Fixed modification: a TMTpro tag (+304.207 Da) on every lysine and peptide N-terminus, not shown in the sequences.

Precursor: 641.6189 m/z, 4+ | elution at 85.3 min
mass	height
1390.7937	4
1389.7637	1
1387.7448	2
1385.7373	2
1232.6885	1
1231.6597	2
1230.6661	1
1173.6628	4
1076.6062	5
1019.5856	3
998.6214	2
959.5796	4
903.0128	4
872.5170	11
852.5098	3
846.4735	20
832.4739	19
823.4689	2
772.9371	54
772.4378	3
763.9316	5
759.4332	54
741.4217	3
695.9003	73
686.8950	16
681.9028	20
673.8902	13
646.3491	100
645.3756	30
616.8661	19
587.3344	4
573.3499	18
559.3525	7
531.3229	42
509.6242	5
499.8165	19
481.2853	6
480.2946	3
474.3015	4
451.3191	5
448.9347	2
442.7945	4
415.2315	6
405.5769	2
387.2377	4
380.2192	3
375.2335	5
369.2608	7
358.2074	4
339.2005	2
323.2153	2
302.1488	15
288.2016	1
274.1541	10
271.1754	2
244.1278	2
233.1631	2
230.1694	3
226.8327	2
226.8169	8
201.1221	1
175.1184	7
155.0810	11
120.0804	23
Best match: KFNFSGTPGFLIN(deam)GVSLR
Est. probability: 99%
PTMs: deamidation on N13; Chemical formula: C107[13C]14H189N25[15N]4O31; Calculated monoisotopic mass: 2562.4455 Da; Share of listed intensity explained: 81%; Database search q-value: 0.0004; Protein: Disulfide interchange protein (Bd0789, Q6MPQ8); Protein positions: 223-240; Precursor neutral mass: 2562.446 Da; Residues the ladder does not order: none
Fragment matches:
175.12 → y1
288.20 → y2
375.23 → y3
474.30 → y4
531.32 → y5
646.35 → y6
759.43 → y7
380.22 → y7++
872.52 → y8
1019.59 → y9
1076.61 → y10
1173.66 → y11
587.33 → y11++
369.26 → b1++
442.79 → b2++
998.62 → b3
499.82 → b3++
573.35 → b4++
616.87 → b5++
645.38 → b6++
1390.79 → b7
695.90 → b7++
772.94 → b9++
846.47 → b10++
903.01 → b11++
271.18 → y2-NH3
358.21 → y3-NH3
741.42 → y7-H2O
686.90 → b7-H2O++
763.93 → b9-H2O++
155.08 → int(PG)
201.12 → int(SL)
244.13 → int(GVS)
302.15 → int(PGF)
415.23 → int(PGFL)
120.08 → F immonium

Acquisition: The protease used was trypsin. Note that the instrument was Orbitrap Fusion Lumos.